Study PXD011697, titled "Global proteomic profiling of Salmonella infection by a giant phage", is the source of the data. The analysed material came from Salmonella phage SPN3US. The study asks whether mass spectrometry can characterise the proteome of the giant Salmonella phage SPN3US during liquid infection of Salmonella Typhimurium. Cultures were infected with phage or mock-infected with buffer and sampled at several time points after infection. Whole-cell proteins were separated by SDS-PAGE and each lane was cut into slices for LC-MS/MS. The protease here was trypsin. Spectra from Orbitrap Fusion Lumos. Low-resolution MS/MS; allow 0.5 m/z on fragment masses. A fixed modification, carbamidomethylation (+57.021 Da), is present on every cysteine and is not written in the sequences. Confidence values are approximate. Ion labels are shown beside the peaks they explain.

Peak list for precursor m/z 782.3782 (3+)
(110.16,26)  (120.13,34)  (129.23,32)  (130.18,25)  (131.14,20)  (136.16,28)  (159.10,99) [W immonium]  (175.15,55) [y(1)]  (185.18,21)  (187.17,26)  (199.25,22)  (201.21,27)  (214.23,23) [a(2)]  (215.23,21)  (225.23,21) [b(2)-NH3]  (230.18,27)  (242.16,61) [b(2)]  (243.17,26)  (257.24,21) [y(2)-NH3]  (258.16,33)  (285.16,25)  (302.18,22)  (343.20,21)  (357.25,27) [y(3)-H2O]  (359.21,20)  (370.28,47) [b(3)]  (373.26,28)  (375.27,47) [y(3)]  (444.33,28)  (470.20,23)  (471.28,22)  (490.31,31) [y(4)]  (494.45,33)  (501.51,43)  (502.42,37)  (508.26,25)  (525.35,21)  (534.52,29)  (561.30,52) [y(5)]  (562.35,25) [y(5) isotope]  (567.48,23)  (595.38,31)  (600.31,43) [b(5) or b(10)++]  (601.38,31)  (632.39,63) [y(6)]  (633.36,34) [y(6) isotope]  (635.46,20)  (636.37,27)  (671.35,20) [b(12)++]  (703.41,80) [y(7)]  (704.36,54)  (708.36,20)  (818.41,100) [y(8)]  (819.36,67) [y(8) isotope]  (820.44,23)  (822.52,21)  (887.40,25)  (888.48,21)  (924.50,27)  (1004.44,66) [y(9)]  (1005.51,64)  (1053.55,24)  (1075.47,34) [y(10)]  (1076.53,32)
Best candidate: LQQMVEQLDNAAWDAAADTVR
Posterior probability: 99%
Mods: none; Monoisotopic mass: 2344.1118 Da; Bond coverage: 11 of 20; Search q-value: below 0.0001